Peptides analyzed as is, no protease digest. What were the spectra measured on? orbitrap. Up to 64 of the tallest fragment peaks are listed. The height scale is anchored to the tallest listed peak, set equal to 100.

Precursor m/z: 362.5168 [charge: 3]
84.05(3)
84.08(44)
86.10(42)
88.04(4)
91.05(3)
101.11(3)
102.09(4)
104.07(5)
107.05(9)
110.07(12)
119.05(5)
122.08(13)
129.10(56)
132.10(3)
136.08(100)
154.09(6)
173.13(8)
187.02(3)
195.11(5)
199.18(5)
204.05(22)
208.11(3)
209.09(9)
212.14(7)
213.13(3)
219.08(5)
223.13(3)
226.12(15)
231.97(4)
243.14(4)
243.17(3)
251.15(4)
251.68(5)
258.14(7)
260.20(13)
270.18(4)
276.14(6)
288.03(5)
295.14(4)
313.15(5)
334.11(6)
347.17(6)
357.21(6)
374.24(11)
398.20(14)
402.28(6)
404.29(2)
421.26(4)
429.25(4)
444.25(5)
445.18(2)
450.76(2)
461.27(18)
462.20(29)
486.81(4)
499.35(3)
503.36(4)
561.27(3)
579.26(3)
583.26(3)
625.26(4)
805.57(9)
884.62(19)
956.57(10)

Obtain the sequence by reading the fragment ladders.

Precursor (3+) at m/z 362.5168: neutral mass 1084.529 Da.

For the y series, read from the C-terminus and start from water plus a proton (19.018):
y1 132.10: +113.08 = L/I
y2 260.20: +128.10 = K
y3 374.24: +114.04 = N
y4 461.27: +87.03 = S
Subtract the last y ion from the whole peptide (MH+): 624.27 = a gap (residues unknown)

b ions in order from the N-terminus, measured from a proton (1.007):
b2 276.14: +275.13 = a gap that could be F + Q, or K + M(+15.99)
b3 347.17: +71.03 = A
b4 462.20: +115.03 = D
b5 625.26: +163.06 = Y

Together the steps give [275.13]ADYSNKL, with each open stretch written as its mass. Read L as L or I.

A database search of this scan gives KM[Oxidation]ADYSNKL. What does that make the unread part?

275.13 = KM[Oxidation] (calculated 275.130)
Total: 1084.522 Da calculated, 1084.529 Da from the precursor.

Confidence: near certain
Labelled peaks: immonium K-17 at 84.08 | immonium L/I at 86.10 | immonium D at 88.04 | a1 at 101.11 | y1 at 132.10 | immonium Y at 136.08 | b2-64 at 212.14 | y2-17 at 243.17 | y2 at 260.20 | b2 at 276.14 | internal-M[Oxidation]AD at 334.11 | b3 at 347.17 | y3-17 at 357.21 | y3 at 374.24 | b4-64 at 398.20 | y4-17 at 444.25 | b4-17 at 445.18 | y4 at 461.27 | b4 at 462.20 | b5-64 at 561.27 | b5 at 625.26